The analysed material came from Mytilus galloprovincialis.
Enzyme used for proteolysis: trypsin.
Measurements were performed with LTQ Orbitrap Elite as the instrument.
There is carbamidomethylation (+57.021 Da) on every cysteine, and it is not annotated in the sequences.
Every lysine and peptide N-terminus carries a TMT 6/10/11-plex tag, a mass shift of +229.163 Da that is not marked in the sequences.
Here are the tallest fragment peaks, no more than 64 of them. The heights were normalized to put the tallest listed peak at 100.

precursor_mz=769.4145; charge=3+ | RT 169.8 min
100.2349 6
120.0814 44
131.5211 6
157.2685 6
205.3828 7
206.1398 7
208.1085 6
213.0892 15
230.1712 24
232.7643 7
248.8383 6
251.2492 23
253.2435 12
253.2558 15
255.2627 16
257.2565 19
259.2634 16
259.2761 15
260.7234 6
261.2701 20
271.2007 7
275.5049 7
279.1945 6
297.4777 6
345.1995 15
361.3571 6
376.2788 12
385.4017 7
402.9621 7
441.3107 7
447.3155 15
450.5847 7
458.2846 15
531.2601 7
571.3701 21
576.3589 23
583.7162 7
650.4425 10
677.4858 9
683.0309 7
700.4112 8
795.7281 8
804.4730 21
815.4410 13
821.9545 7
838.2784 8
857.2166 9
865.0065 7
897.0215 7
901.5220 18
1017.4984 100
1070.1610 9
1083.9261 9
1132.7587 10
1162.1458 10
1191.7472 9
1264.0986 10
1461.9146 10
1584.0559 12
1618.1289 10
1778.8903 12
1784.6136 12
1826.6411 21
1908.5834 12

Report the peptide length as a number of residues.
Length: 16 residues.

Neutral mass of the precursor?
The neutral mass is 2305.222 Da, from (m/z − 1.00728) × 3.

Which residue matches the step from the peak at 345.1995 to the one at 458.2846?
Delta = 113.0851; match: leucine or isoleucine (L/I) (residue mass 113.0841).

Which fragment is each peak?
376.28 [y1 +K], 447.32 [y2 +A], 576.36 [y3 +E], 804.47 [y5 +DL], 901.52 [y6 +P], 345.20 [b1 +D], 458.28 [b2 +I], 571.37 [b3 +L], 700.41 [b4 +E], 815.44 [b5 +D], 1017.50 [b7 +SD], 120.08 [F immonium], 230.17 [whole tag]

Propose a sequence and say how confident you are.
DILEDSDFLQPDLEAK
Conf.: probable

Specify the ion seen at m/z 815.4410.
The peak at m/z 815.4410 is assigned to b5, which represents the first 5 residues (DILED), charge 1+.